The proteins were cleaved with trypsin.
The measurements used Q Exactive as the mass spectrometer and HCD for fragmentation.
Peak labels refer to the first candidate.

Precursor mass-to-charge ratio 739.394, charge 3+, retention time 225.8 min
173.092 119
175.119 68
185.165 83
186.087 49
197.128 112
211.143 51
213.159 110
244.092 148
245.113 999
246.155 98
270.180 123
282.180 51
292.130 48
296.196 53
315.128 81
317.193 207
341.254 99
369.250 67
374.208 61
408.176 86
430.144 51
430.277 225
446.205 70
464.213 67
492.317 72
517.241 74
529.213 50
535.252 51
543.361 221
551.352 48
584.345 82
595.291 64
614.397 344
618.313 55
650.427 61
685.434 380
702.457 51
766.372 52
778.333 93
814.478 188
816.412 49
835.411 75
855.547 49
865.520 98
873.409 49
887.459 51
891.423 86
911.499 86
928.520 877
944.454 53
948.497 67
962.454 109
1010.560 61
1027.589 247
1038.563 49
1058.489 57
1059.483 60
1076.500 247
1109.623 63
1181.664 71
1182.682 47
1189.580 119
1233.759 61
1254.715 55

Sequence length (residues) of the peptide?
The peptide is 23 residues long.

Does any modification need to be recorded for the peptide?
None.

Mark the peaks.
175.119 is y1 +R, 246.155 is y2 +A, 317.193 is y3 +A, 430.277 is y4 +L, 543.361 is y5 +L, 614.397 is y6 +A, 685.434 is y7 +A, 814.478 is y8 +E, 928.520 is y9 +N, 1027.589 is y10 +V, 1254.715 is y12 +NL, 173.092 is b2 +AT, 464.213 is b5 +SGF, 535.252 is b6 +A, 778.333 is b9 +GAD, 891.423 is b10 +L, 962.454 is b11 +A, 1076.500 is b12 +N, 1189.580 is b13 +L, 911.499 is y9-NH3, 1010.560 is y10-NH3, 446.205 is b5-H2O, 517.241 is b6-H2O, 873.409 is b10-H2O, 944.454 is b11-H2O, 1058.489 is b12-H2O, 185.165 is int(LV-CO), 186.087 is int(AN), 213.159 is int(LV), 244.092 is int(NE), 292.130 is int(SGF), 315.128 is int(NEA), 369.250 is int(AALL), 1059.483 is b12-H2O iso1

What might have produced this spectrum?
ATSGFAGADLANLVNEAALLAAR
Match confidence: secure

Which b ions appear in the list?
b2, b5, b6, b9, b10, b11, b12 and b13.

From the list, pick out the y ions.
y1, y2, y3, y4, y5, y6, y7, y8, y9, y10 and y12.

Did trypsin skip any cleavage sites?
None.